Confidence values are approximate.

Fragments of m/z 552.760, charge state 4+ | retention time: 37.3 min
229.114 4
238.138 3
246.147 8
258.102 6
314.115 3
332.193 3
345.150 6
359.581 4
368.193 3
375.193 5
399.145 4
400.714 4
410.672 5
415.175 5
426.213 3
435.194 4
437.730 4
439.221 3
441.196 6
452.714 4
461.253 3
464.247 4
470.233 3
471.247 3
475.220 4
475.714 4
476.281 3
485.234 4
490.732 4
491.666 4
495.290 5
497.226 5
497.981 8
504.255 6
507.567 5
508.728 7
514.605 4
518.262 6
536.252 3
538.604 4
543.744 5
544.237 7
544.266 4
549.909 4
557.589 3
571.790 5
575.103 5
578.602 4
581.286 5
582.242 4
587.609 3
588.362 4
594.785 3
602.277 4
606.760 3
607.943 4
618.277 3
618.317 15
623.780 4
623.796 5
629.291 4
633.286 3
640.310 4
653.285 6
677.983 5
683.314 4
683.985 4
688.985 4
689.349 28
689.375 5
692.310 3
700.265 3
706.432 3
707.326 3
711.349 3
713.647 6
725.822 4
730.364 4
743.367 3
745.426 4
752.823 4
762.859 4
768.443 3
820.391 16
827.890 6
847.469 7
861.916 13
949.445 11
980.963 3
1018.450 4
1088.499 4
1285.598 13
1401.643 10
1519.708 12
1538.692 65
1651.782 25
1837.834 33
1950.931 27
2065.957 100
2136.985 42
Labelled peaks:
y3 +EAR: 375.193
y5 +KD: 618.317
y6 +A: 689.349
y7 +M: 820.391
y8 +E: 949.445
y8++: 475.220
y9++ +H: 543.744
y12 +DTV: 1401.643
y13 +H: 1538.692
y14 +I: 1651.782
y15++ +A: 861.916
y16 +D: 1837.834
y17 +L: 1950.931
y18 +D: 2065.957
y19 +A: 2136.985
b3 +AAD: 258.102
b14: 1519.708
y12-H2O++: 692.310
b9-H2O++: 452.714
Putative IDs:
* AADLDAIHDTVHEMAKDEAR | 99%
PTMs: none; Share of listed intensity explained: 54%; Bonds covered: 14 of 19; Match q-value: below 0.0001; Observed mass: 2207.011 Da

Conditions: The sample was digested using trypsin.